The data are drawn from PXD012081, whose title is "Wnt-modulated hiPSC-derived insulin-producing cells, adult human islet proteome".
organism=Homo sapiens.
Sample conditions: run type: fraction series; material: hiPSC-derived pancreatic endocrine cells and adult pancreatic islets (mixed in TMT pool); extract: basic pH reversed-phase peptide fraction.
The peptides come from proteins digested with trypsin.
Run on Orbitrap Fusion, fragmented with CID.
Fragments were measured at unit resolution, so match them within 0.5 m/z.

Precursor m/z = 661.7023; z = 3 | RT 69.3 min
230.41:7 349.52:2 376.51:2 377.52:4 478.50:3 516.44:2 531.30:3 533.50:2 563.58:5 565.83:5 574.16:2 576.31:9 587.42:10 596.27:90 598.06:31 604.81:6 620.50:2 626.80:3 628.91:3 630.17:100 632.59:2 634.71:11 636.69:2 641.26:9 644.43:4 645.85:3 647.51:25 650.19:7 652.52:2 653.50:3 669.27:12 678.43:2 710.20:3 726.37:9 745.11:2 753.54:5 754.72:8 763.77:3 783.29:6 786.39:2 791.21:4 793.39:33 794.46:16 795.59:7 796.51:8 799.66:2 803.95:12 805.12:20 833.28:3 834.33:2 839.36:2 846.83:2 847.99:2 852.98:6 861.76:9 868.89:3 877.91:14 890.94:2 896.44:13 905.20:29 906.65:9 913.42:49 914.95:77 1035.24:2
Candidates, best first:
* [+229.1629]-FTSLDK[+229.1629]GENGTLSR [confident]
Modifications: a TMT 6/10/11-plex tag on the N-terminus and a TMT 6/10/11-plex tag on K6; Chemical formula: C80[13C]8H145N21[15N]2O28; Monoisotopic mass: 1982.0838 Da; Precursor mass error: +0.6 ppm; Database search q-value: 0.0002; Source protein: Calcineurin B homologous protein 1 (CHP1, Q99653); Protein positions: 35-48; Species: Homo sapiens; Neutral mass: 1982.085 Da
Assigned peaks:
230.41 7 ?
349.52 2 ?
376.51 2 ?
377.52 4 ?
478.50 3 ?
516.44 2 ?
531.30 3 ?
533.50 2 ?
563.58 5 ?
565.83 5 ?
574.16 2 ?
576.31 9 b6 2+
587.42 10 ?
596.27 90 y9 2+
598.06 31 ?
604.81 6 ?
620.50 2 ?
626.80 3 ?
628.91 3 ?
630.17 100 ?
632.59 2 ?
634.71 11 ?
636.69 2 ?
641.26 9 ?
644.43 4 ?
645.85 3 ?
647.51 25 y6
650.19 7 ?
652.52 2 ?
653.50 3 y10 2+
669.27 12 b8 2+
678.43 2 b4
710.20 3 ?
726.37 9 b9 2+
745.11 2 ?
753.54 5 y12 2+
754.72 8 ?
763.77 3 ?
783.29 6 ?
786.39 2 ?
791.21 4 ?
793.39 33 b5
794.46 16 b5 M+1
795.59 7 ?
796.51 8 ?
799.66 2 ?
803.95 12 y13 2+
805.12 20 b11 2+
833.28 3 y8
834.33 2 y8 M+1
839.36 2 ?
846.83 2 ?
847.99 2 ?
852.98 6 ?
861.76 9 b12 2+
868.89 3 ?
877.91 14 ?
890.94 2 ?
896.44 13 b13-NH3 2+ or b13-H2O 2+
905.20 29 b13 2+
906.65 9 ?
913.42 49 ?
914.95 77 ?
1035.24 2 ?